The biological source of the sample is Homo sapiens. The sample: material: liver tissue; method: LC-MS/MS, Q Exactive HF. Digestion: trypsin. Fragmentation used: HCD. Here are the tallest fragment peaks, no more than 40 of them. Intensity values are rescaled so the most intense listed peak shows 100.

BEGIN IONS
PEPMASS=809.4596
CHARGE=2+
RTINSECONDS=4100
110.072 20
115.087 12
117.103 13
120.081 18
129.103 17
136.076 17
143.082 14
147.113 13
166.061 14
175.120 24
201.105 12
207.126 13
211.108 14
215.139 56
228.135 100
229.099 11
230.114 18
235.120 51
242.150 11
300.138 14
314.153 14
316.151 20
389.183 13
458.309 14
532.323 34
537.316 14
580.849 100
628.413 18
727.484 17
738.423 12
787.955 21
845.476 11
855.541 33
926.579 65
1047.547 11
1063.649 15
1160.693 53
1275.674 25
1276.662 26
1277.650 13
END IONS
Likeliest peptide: [+43.0058]-VSLDPHAQVAVGILR (99%)
Mods: carbamylation on the N-terminus | Formula: C71H120N22O21 | Error: +3.0 ppm | Intensity explained: 63% | Bond coverage: 10 of 14 | Neutral mass: 1616.905 Da | Residues the ladder does not order: L3-D4, A10-V11, G12-L14
Ion assignments:
| m/z | ion |
|---|---|
| 175.120 | y1 |
| 458.309 | y4 |
| 628.413 | y6 |
| 727.484 | y7 |
| 855.541 | y8 |
| 926.579 | y9 |
| 532.323 | y10^2 |
| 1160.693 | y11 |
| 580.849 | y11^2 |
| 738.423 | y14^2 |
| 143.082 | b1 |
| 230.114 | b2 |
| 115.087 | a1 |
| 207.126 | internal PH-CO |
| 228.135 | internal QV |
| 235.120 | internal PH |
| 316.151 | internal SLD |
| 110.072 | imm. H |